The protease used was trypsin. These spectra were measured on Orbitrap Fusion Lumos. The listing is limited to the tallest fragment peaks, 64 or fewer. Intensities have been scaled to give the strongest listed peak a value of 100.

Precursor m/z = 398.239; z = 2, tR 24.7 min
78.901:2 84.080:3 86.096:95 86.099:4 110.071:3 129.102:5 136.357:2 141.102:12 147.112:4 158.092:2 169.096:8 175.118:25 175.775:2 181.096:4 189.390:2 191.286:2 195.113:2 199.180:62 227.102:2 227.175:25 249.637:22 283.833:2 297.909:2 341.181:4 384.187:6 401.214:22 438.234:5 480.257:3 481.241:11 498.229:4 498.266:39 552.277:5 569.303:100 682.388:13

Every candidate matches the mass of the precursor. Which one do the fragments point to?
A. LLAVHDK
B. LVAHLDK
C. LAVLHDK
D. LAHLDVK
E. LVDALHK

LLAVHDK, candidate A. Matched b and y ions per candidate: 6 for A, 2 for B, 2 for C, 2 for D and 2 for E.

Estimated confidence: 98%
Fragment matches: 147.112 -> y1 +K | 498.266 -> y4 +VHD | 249.637 -> y4++ | 569.303 -> y5 +A | 682.388 -> y6 +L | 227.175 -> b2 +LL | 129.102 -> y1-H2O | 480.257 -> y4-H2O | 481.241 -> y4-NH3 | 552.277 -> y5-NH3 | 199.180 -> a2 | 84.080 -> imm K-NH3 | 86.096 -> imm L/I | 110.071 -> imm H